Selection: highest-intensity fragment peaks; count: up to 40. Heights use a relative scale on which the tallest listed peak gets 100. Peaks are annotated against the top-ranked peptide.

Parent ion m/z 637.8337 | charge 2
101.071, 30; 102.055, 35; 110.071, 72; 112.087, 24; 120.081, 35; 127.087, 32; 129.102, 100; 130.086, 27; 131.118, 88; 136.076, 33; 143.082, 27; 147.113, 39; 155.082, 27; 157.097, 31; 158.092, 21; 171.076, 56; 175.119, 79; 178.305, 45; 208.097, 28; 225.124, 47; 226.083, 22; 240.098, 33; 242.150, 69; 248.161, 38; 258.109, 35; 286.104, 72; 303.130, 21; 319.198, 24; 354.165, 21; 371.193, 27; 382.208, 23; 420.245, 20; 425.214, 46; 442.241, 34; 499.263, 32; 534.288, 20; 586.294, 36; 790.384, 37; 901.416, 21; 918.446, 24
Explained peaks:
- 147.113: y1 +K
- 248.161: y2 +T
- 319.198: y3 +A
- 420.245: y4 +T
- 534.288: y5 +N
- 242.150: b2 +LQ
- 371.193: b3 +E
- 129.102: y1-H2O
- 130.086: y1-NH3
- 225.124: b2-NH3
- 354.165: b3-NH3
- 101.071: imm. Q
- 102.055: imm. E
Matches:
- LQELEQNTATK (99%)
Modifications: none
Chemical formula: C53H91N15O21
Error: +1.1 ppm
Matched intensity: 32%
Backbone bonds with an ion: 7 of 10
Source protein: K Homology domain-containing protein (O3P69_014483, A0AAW0TCQ9)
Organism: Scylla paramamosain
Residues the ladder does not order: L1-Q2, L4-Q6

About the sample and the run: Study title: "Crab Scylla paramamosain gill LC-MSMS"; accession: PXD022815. The sample under study is from Scylla paramamosain. Gill proteins extracted with 8 M urea and sonication, cleaned up, separated by SDS-PAGE in five fractions, in-gel trypsin digestion, fractions pooled; C18 nanoLC with 194 min gradient on Orbitrap Fusion Lumos, DDA HCD; MaxQuant LFQ. The protein sample was treated with trypsin for digestion. Data were collected with HCD fragmentation on Orbitrap Fusion Lumos.